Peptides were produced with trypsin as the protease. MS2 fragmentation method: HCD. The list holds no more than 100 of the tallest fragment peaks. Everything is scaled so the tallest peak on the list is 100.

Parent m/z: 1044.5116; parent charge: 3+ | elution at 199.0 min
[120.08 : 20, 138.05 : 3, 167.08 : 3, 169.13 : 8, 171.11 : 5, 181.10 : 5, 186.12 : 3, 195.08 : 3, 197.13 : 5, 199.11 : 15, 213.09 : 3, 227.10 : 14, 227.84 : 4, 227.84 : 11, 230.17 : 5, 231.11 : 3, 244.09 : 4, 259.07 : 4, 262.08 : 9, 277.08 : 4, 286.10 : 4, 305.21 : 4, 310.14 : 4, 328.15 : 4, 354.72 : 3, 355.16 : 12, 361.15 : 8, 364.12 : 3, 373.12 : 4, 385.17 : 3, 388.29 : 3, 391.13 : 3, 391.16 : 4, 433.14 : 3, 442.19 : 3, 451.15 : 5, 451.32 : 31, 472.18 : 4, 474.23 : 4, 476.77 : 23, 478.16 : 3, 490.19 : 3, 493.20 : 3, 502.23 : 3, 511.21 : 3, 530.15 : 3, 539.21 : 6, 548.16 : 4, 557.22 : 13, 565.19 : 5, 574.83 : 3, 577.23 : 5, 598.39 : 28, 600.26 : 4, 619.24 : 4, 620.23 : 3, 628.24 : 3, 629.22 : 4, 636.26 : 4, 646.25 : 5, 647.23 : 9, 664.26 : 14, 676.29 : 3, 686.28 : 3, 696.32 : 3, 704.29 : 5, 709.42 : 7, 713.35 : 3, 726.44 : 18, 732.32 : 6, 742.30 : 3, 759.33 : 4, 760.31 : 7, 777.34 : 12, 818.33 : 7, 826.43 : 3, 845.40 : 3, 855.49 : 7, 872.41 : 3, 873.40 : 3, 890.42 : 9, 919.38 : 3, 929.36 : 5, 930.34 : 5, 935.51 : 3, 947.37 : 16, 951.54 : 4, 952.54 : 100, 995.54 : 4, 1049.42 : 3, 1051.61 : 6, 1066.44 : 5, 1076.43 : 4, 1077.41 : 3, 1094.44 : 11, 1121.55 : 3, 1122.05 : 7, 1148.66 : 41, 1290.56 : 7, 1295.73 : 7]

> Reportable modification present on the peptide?
Yes. On the peptide: oxidation on M4 and a TMTpro tag on K25.

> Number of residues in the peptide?
The peptide is 25 residues long.

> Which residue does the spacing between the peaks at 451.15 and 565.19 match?
The distance between the peaks is 114.04, which fits the residue mass of asparagine (N), 114.04.

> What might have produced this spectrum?
* SSEM[+15.9949]NVLIPTEGGDFNEFPVPEQFK[+304.2071] - 99%

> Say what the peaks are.
immonium F 120.08
int(PV-CO) 169.13
int(PT-CO) 171.11
int(PT-H2O) 181.10
int(PV) 197.13
int(PT) 199.11
int(PE) 227.10
int(NE) 244.09
int(EM[+15.9949]-H2O) 259.07
int(M[+15.9949]N) 262.08
int(EM[+15.9949]) 277.08
b3-H2O 286.10
whole tag 305.21
int(PTE-H2O) 310.14
int(PTE) 328.15
int(PEQ) 355.16
int(M[+15.9949]NV) 361.15
int(SEM[+15.9949]) 364.12
int(EM[+15.9949]N-H2O) 373.12
int(PTEG) 385.17
int(EM[+15.9949]N) 391.13
int(FNE) 391.16
b4-H2O 433.14
int(PTEGG) 442.19
b4 451.15
y1 451.32
int(M[+15.9949]NVL) 474.23
y5^2 476.77
int(SEM[+15.9949]N) 478.16
int(EM[+15.9949]NV) 490.19
int(PEQF) 502.23
b5-NH3 548.16
int(PTEGGD) 557.22
b5 565.19
y7^2 574.83
y2 598.39
b6-CH4SO 600.26
a6 636.26
b6-H2O 646.25
b6-NH3 647.23
b6 664.26
y3-NH3 709.42
b7-CH4SO 713.35
y3 726.44
b7-H2O 759.33
b7-NH3 760.31
b7 777.34
b8-CH4SO 826.43
y4 855.49
b8-H2O 872.41
b8-NH3 873.40
b8 890.42
y5-NH3 935.51
y5 952.54
y6 1051.61
y17^2 1121.55
y17^2 isotope 1122.05
y7 1148.66
y8 1295.73

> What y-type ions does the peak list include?
y1, y2, y3, y4, y5, y6, y7, y8 and y17.

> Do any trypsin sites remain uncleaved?
None present.